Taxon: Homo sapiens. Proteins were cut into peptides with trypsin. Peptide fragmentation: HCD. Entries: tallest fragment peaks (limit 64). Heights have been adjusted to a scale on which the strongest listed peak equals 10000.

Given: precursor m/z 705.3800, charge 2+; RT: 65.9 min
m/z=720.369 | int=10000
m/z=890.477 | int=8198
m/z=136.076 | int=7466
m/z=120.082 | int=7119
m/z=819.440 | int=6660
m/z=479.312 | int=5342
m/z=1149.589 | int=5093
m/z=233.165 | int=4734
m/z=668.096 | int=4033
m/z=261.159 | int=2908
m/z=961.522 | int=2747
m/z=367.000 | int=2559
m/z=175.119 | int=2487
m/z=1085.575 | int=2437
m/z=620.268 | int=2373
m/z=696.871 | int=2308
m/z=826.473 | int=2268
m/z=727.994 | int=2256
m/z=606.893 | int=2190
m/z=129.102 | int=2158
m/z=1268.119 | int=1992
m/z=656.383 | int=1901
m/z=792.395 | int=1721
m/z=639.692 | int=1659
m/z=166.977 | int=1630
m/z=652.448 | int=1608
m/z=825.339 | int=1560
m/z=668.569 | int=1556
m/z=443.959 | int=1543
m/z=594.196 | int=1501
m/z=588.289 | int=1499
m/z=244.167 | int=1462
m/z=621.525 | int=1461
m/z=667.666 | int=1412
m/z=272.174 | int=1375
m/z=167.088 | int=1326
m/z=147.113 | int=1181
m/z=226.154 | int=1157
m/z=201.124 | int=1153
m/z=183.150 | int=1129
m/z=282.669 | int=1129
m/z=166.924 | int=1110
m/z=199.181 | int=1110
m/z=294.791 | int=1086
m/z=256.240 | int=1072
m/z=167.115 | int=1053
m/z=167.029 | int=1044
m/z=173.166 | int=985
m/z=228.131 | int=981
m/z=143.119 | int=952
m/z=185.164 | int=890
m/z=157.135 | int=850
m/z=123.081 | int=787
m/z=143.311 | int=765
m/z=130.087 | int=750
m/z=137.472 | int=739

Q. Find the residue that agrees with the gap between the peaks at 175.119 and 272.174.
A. The gap is 97.055, which matches proline (P), residue mass 97.053.

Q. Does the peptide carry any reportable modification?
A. Yes. Modification(s): oxidation on M10.

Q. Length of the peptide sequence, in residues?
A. It contains 13 residues.

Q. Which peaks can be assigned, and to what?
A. y6 (720.37), y8 (890.48), imm. F (120.08), y7 (819.44), y11 (1149.59), a2 (233.17), b2 (261.16), y9 (961.52), y1 (175.12), precursor-NH3++ (696.87), y8-CH4SO (826.47), y2 (272.17), int LS (201.12)

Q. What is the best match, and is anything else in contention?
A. FLSTAAVSLM(ox)TPR
Estimated confidence: 0.99

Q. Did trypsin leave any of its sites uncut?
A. Count: 0.

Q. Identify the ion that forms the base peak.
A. At m/z 720.369: y6, corresponding to the last 6 residues (SLMTPR), charge 1+.